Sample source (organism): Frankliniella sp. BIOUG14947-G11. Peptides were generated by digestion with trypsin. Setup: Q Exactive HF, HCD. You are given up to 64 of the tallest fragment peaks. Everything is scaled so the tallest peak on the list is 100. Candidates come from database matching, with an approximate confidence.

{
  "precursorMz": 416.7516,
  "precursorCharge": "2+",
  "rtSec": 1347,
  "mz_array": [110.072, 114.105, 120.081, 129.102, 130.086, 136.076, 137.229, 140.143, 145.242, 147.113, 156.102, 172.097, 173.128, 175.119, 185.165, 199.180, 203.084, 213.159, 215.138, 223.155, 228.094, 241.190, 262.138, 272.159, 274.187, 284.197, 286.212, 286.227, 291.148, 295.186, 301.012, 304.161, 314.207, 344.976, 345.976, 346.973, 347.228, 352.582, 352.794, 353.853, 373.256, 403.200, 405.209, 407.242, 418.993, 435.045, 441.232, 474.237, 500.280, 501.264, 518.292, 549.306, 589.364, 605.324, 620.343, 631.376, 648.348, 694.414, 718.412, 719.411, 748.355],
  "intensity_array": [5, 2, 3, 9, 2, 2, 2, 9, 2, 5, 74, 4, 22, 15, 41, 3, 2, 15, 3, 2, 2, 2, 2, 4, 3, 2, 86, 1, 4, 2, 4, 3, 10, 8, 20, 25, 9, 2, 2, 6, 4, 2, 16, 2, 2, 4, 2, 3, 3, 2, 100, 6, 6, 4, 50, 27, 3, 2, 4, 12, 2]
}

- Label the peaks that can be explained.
  620.343 y5
185.165 a2
213.159 b2
719.411 y6
347.228 y2
129.102 y1-H2O
549.306 y4
147.113 y1
474.237 int(AMAK(+72.02))
130.086 y1-NH3
284.197 b3
403.200 int(MAK(+72.02))

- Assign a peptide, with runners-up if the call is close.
  IVAMAK(+72.02)K (0.90)

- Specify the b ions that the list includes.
  b2 and b3.

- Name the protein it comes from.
  Aldo-keto reductase family 1 member B1 (LOC113211961, A0A6J1SZR3, Frankliniella occidentalis), residues 235 to 241.

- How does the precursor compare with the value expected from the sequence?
  The calculated m/z is 416.7517, so the error is -0.2 ppm.

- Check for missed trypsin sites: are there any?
  Zero.